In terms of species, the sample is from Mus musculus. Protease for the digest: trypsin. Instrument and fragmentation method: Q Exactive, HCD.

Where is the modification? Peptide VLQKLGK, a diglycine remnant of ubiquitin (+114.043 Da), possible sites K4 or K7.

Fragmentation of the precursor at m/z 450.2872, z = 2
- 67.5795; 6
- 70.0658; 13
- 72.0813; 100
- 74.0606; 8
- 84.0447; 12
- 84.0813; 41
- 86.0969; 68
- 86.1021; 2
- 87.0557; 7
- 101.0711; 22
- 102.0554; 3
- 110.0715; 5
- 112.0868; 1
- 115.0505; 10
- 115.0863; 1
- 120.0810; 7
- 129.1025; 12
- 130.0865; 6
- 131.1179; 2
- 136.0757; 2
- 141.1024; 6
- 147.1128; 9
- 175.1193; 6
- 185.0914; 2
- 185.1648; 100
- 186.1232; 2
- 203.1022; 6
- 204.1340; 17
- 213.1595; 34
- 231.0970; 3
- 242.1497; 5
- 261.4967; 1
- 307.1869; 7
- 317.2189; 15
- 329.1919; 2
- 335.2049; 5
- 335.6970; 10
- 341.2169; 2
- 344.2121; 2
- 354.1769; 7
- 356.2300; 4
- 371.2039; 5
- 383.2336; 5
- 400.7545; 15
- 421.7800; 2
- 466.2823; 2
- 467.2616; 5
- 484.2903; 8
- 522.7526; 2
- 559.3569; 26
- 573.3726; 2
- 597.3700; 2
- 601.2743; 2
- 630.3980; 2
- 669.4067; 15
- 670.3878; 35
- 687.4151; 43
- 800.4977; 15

The modification sits at K4, so the peptide is VLQK[GG]LGK. There is a fit between y1 at 147.1128, y2 at 204.1340 and y3 at 317.2189 and K4, and none between y1 at 147.1128, y2 at 204.1340 and y3 at 317.2189 and K7.

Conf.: high, 99%
Peak annotations: a2 (185.1648) | immonium V (72.0813) | immonium L/I (86.0969) | y5 (687.4151) | immonium K-NH3 (84.0813) | y5-NH3 (670.3878) | b2 (213.1595) | y4 (559.3569) | immonium Q (101.0711) | y2 (204.1340) | y3 (317.2189) | y6 (800.4977) | y6++ (400.7545) | immonium Q-NH3 (84.0447) | y1-H2O (129.1025) | y5-NH3++ (335.6970) | y1 (147.1128) | internal LQK[GG] (484.2903) | y1-NH3 (130.0865) | internal LQ (242.1497) | internal QK[GG] (371.2039) | internal K[GG]L (356.2300) | internal LQK[GG]L (597.3700) | b3 (341.2169) | y2-H2O (186.1232) | y5++ (344.2121)